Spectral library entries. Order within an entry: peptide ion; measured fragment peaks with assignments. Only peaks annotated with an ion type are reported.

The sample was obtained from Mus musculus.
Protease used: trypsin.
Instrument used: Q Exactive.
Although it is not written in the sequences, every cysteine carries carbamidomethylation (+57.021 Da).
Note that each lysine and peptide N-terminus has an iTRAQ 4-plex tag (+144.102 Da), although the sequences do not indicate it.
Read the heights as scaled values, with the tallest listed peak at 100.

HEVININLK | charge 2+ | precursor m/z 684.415
110.071: 15 Imm-H
145.108: 49 cleaved tag
200.139: 11 int IN-CO
228.134: 25 int IN
282.168: 20 b1
291.215: 100 y1
342.177: 8 int NIN
404.299: 56 y2
411.211: 50 b2
482.285: 9 a3
501.315: 12 y3-NH3
510.279: 46 b3
518.342: 54 y3
623.363: 16 b4
631.426: 23 y4
728.442: 9 y5-NH3
737.406: 24 b5
745.470: 37 y5
858.554: 27 y6
957.622: 16 y7
1086.664: 15 y8
Estimated confidence: 0.99

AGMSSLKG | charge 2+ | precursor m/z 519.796
145.109: 84 cleaved tag
188.151: 38 a1
216.146: 29 b1
273.168: 22 b2
348.236: 100 y2
376.214: 37 a3
404.209: 33 b3
461.321: 33 y3
473.231: 15 b4-H2O
482.281: 31 b7 2+
491.241: 17 b4
510.792: 11 precursor-H2O 2+
548.353: 36 y4
550.278: 7 a5
560.263: 26 b5-H2O
560.352: 10 int SSLK
578.274: 22 b5
635.386: 58 y5
663.360: 8 a6
673.347: 15 b6-H2O
691.352: 9 b6
748.417: 19 y6-H2O
766.427: 16 y6
823.448: 64 y7
Estimated confidence: 0.99